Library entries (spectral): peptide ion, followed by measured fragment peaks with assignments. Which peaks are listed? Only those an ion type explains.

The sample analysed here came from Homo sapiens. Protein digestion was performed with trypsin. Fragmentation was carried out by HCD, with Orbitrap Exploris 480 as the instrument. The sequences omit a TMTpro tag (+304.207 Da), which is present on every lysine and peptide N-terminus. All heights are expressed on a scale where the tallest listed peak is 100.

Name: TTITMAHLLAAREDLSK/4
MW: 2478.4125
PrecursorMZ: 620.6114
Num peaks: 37
110.07 100 immonium H
181.11 3 internal AH-28
205.10 2 internal TM-28
209.10 7 internal AH
223.16 8 internal HL-28
233.10 2 internal TM
251.15 6 internal HL
305.21 7 tag ion
322.19 3 internal AHL
340.14 2 internal MAH
406.26 7 b(1)
451.32 10 y(1)
479.31 2 a(2)
489.30 4 b(2)-18
507.31 23 b(2)
519.64 2 y(11)(3+)
530.79 5 b(7)(2+)
538.35 8 y(2)
587.34 2 b(8)(2+)
592.40 5 a(3)
597.34 4 y(8)(2+)
602.38 3 b(3)-18
651.44 7 y(3)
653.89 17 y(9)(2+)
703.43 14 b(4)-18
710.43 16 y(10)(2+)
721.44 32 b(4)
766.46 2 y(4)
778.96 7 y(11)(2+)
814.48 4 y(12)(2+)
824.49 3 a(5)
834.47 5 b(5)-18
852.48 15 b(5)
879.99 2 y(13)(2+)
895.51 3 y(5)
923.52 26 b(6)
930.52 3 y(14)(2+)
Chance of being right: 0.99

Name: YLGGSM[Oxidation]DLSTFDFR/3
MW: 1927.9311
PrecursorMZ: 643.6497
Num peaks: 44
112.09 4 immonium R-17
120.08 61 immonium F
136.08 17 immonium Y
158.09 12 y(1)-17
161.09 3 internal ST-28
171.08 6 internal ST-18
175.12 32 y(1)
189.09 5 internal ST
201.12 9 internal LS
217.06 5 internal SM[Oxidation]-18
221.13 4 internal TF-28
229.12 3 internal DL
235.07 6 internal SM[Oxidation]
235.11 6 internal FD-28
249.12 3 internal TF
263.07 12 internal M[Oxidation]D
263.10 6 internal FD
305.16 10 y(2)-17
305.21 18 tag ion
322.19 100 y(2)
350.10 7 internal SM[Oxidation]D
407.12 2 internal GSM[Oxidation]D
420.19 4 y(3)-17
437.21 5 y(3)
440.28 17 a(1)
451.18 3 internal STFD
468.28 58 b(1)
553.37 6 a(2)
567.26 4 y(4)-17
581.36 33 b(2)
584.28 7 y(4)
638.38 24 b(3)
667.41 3 a(4)
685.33 13 y(5)
695.40 33 b(4)
754.35 3 y(6)-18
754.44 9 a(5)
764.43 25 b(5)-18
772.36 44 y(6)
782.44 18 b(5)
885.44 11 y(7)
980.50 10 b(7)-64
1000.47 10 y(8)
1044.50 7 b(7)
Chance of being right: 0.99